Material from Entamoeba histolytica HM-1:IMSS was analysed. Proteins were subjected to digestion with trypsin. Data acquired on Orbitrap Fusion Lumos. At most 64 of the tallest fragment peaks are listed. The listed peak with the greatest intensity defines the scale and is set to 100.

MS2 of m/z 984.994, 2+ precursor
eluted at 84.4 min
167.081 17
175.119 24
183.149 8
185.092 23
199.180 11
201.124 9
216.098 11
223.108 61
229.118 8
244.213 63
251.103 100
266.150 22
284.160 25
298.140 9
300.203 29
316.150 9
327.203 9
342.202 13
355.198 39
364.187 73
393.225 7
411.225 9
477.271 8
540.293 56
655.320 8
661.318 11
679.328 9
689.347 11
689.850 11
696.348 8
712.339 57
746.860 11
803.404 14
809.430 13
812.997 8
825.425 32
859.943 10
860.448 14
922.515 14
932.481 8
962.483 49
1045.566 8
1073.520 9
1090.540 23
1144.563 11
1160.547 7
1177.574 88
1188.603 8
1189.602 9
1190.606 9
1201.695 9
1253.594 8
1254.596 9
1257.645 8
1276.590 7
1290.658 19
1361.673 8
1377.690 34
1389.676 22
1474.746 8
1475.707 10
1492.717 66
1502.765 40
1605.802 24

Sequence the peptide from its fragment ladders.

A precursor at m/z 984.994 with charge 2+ means a neutral mass of 1967.973 Da.

y ions read from the C-terminal end; the starting point is water plus a proton (19.018):
y1 175.119: +156.101 = R
y3 393.225: +218.106 = perhaps A + F (order unknown)
y4 540.293: +147.068 = F
y5 655.320: +115.027 = D
y6 712.339: +57.019 = G
y7 825.425: +113.086 = L/I
y8 962.483: +137.058 = H
y9 1090.540: +128.057 = Q
y10 1177.574: +87.034 = S
y11 1290.658: +113.084 = L/I
y12 1377.690: +87.032 = S
y13 1492.717: +115.027 = D
y14 1605.802: +113.085 = L/I
Going from the last y ion to the whole peptide (MH+): 363.18 = residues left unassigned

b ions, from the N-terminus, starting at a proton (1.007):
b2 251.103: +250.096 = perhaps S + Y (order unknown)
b3 364.187: +113.084 = L/I
b4 477.271: +113.084 = L/I
b6 679.328: +202.057 = perhaps D + S (order unknown)
b(n) 1144.563: +465.235 = residues left unassigned
b(n) 1257.645: +113.082 = L/I

The steps fix <gap 250.096>LLDSLSQHLGDF<gap 218.106>R, where a mass stands for residues that they leave open. Leu and Ile weigh the same, so both are written L.

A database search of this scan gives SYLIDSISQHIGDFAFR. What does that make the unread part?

SY weighs 250.095, for the gap of 250.096.
AF weighs 218.106, for the gap of 218.106.
Whole peptide: calculated 1967.974 Da, measured 1967.973.

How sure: near certain
Matched peaks: 251.10: b2; 1177.57: y10; 364.19: b3; 1492.72: y13; 223.11: a2; 712.34: y6; 540.29: y4; 962.48: y8; 1377.69: y12; 825.43: y7; 1605.80: y14; 175.12: y1; 1090.54: y9; 1290.66: y11; 860.45: y15^2+ 13C; 803.40: y14^2+; 342.20: LID internal; 689.85: y12^2+ 13C; 661.32: b6-H2O; 216.10: SQ internal; 689.35: y12^2+; 1144.56: b10; 746.86: y13^2+; 859.94: y15^2+; 201.12: SI internal; 298.14: IDS-H2O internal; 1073.52: y9-NH3; 679.33: b6; 316.15: IDS internal; 655.32: y5; 932.48: y16-H2O^2+; 229.12: ID internal; 477.27: b4; 1257.65: b11; 393.23: y3; 1160.55: y10-NH3